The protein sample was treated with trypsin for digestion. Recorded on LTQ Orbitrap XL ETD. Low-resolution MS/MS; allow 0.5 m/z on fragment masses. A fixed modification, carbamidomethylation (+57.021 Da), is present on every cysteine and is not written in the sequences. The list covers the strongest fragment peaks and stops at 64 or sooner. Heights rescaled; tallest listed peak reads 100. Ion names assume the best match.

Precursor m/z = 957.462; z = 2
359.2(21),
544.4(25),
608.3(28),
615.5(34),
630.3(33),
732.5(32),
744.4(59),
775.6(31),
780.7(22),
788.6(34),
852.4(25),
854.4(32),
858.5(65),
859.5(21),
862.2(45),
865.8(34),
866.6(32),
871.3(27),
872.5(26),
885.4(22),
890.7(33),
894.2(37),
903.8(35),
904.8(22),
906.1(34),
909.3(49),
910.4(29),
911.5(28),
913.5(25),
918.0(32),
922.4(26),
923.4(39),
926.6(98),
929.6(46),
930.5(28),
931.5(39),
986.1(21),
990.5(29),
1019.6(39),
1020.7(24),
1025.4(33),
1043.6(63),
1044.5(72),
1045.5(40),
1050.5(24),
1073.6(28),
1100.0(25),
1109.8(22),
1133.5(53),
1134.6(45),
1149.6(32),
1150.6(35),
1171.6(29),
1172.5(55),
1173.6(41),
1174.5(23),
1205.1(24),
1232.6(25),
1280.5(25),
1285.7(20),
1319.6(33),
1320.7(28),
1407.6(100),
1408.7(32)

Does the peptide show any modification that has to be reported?
No reportable modification.

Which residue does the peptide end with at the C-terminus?
Residue: arginine (R).

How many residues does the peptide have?
It has 18 residues.

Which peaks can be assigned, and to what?
y3: 359.2
y5: 544.4
y6: 615.5
y8: 858.5
y9: 929.6
y10: 1043.6
y11: 1172.5
y12: 1319.6
b11: 1171.6
y8 13C: 859.5
y9 13C: 930.5
y11 13C: 1173.6
y12 13C: 1320.7

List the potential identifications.
GFGFVSFENADQANAALR, confident, 99%

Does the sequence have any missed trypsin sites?
Zero.

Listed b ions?
b11.

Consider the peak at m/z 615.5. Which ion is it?
The m/z 615.5 peak is y6, meaning the last 6 residues (ANAALR), charge 1+.

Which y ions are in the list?
y3, y5, y6, y8, y9, y10, y11 and y12.